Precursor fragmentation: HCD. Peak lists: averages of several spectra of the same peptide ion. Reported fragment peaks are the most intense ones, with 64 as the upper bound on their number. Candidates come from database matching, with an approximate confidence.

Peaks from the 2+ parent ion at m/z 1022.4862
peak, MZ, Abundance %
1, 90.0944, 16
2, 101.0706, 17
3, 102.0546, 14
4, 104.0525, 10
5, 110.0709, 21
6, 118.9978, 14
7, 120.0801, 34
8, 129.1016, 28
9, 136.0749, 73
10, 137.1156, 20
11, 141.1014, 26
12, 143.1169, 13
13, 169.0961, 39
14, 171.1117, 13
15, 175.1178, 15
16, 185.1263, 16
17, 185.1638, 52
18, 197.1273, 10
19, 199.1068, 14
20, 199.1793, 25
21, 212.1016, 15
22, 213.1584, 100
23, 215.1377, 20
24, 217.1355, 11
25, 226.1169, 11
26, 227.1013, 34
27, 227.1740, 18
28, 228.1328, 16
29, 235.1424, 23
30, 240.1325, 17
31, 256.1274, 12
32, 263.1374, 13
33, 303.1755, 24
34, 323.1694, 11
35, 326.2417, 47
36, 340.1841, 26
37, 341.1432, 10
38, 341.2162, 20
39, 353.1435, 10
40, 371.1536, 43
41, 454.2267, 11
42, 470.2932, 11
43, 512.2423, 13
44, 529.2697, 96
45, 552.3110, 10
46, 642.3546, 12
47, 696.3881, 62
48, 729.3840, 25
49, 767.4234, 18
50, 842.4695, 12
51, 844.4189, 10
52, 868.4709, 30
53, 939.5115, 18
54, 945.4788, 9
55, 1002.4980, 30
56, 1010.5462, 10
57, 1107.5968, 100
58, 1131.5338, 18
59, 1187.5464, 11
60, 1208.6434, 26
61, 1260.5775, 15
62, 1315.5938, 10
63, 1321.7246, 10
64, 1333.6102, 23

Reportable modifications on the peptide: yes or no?
Yes, this peptide has cyclisation to pyroglutamate on E1.

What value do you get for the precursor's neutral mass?
From (m/z − 1.00728) × 2 we get 2042.958 Da.

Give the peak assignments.
immonium Q (101.0706) | immonium E (102.0546) | y1 (175.1178) | b2 (240.1325) | y2 (303.1755) | y4-NH3 (512.2423) | y4 (529.2697) | y5 (642.3546) | y6 (729.3840) | y7 (842.4695) | y8 (945.4788) | y9 (1002.4980) | y10 (1131.5338) | y11 (1260.5775)

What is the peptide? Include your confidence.
E(-18.01)KSGETGIEEGCLSIPEQR, near certain